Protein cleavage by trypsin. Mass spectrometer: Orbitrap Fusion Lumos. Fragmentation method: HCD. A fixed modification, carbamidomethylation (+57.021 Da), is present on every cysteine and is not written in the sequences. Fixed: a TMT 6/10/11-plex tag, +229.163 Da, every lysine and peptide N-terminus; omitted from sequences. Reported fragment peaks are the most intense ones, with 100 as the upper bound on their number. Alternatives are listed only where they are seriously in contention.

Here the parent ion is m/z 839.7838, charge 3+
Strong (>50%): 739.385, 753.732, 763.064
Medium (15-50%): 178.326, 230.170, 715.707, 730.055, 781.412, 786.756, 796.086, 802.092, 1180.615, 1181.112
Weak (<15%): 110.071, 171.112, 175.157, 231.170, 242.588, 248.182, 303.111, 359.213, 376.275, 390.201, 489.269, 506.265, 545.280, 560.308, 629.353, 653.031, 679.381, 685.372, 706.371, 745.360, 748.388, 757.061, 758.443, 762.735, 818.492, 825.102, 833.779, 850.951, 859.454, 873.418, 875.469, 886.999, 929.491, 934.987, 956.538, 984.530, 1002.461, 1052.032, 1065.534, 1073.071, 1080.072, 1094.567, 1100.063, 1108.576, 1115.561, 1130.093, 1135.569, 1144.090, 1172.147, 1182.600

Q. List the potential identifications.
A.
  EGEAEGAETTKRPAVCAAVL: near certain, 99%

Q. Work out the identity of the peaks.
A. 231.170 -> y2, 956.538 -> y9, 758.443 -> y12²⁺, 886.999 -> y15²⁺, 1080.072 -> y19²⁺, 359.213 -> b1, 545.280 -> b3, 745.360 -> b5, 873.418 -> b7, 1002.461 -> b8, 781.412 -> b11²⁺, 859.454 -> b12²⁺, 1073.071 -> b16²⁺, 1108.576 -> b17²⁺, 1144.090 -> b18²⁺, 850.951 -> b12-NH3²⁺, 934.987 -> b14-NH3²⁺, 984.530 -> b15-NH3²⁺, 1100.063 -> b17-NH3²⁺, 1135.569 -> b18-NH3²⁺, 833.779 -> p-H2O³⁺, 303.111 -> internal CAA, 230.170 -> tag ion

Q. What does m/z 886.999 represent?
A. m/z 886.999: y15²⁺, the last 15 residues (GAETTKRPAVCAAVL), charge 2+.

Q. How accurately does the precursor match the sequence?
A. We calculate m/z 839.7843, so the error is -0.6 ppm.